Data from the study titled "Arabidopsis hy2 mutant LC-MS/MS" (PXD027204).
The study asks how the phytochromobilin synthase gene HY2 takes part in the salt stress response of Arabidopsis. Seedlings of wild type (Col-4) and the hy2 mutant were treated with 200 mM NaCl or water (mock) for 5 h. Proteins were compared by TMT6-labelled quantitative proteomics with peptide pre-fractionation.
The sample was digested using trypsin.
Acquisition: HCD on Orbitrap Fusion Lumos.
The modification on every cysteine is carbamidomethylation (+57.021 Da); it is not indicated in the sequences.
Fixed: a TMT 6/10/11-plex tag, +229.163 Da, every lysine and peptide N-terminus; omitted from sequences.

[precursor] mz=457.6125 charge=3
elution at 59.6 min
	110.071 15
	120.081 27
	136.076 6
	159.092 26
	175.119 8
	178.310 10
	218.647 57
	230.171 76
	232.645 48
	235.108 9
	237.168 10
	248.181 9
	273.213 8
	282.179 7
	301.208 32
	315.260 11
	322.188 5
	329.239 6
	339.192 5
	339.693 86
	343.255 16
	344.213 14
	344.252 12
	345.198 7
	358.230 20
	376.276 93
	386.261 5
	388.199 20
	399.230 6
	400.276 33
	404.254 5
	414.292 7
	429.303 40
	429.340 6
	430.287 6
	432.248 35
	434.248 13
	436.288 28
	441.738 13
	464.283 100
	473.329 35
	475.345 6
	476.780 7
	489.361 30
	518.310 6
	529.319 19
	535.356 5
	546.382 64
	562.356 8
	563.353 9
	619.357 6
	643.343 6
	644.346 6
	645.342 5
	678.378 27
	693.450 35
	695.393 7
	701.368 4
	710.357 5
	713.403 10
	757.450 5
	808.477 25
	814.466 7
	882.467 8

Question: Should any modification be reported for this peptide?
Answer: No, nothing to report.

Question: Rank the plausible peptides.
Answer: PHVDFGLK
Assignment confidence: 99%

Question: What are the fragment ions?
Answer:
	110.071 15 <imm H>
	120.081 27 <imm F>
	136.076 6 <none>
	159.092 26 <none>
	175.119 8 <none>
	178.310 10 <none>
	218.647 57 <none>
	230.171 76 <intact tag>
	232.645 48 <b2++>
	235.108 9 <none>
	237.168 10 <none>
	248.181 9 <none>
	273.213 8 <none>
	282.179 7 <b3++>
	301.208 32 <none>
	315.260 11 <none>
	322.188 5 <none>
	329.239 6 <none>
	339.192 5 <none>
	339.693 86 <b4++>
	343.255 16 <none>
	344.213 14 <none>
	344.252 12 <none>
	345.198 7 <none>
	358.230 20 <none>
	376.276 93 <y1+>
	386.261 5 <none>
	388.199 20 <none>
	399.230 6 <none>
	400.276 33 <none>
	404.254 5 <none>
	414.292 7 <none>
	429.303 40 <none>
	429.340 6 <none>
	430.287 6 <none>
	432.248 35 <none>
	434.248 13 <none>
	436.288 28 <a2+>
	441.738 13 <b6++>
	464.283 100 <b2+>
	473.329 35 <none>
	475.345 6 <none>
	476.780 7 <none>
	489.361 30 <y2+>
	518.310 6 <none>
	529.319 19 <none>
	535.356 5 <a3+>
	546.382 64 <y3+>
	562.356 8 <none>
	563.353 9 <b3+>
	619.357 6 <none>
	643.343 6 <none>
	644.346 6 <none>
	645.342 5 <none>
	678.378 27 <b4+>
	693.450 35 <y4+>
	695.393 7 <none>
	701.368 4 <none>
	710.357 5 <none>
	713.403 10 <none>
	757.450 5 <none>
	808.477 25 <y5+>
	814.466 7 <none>
	882.467 8 <b6+>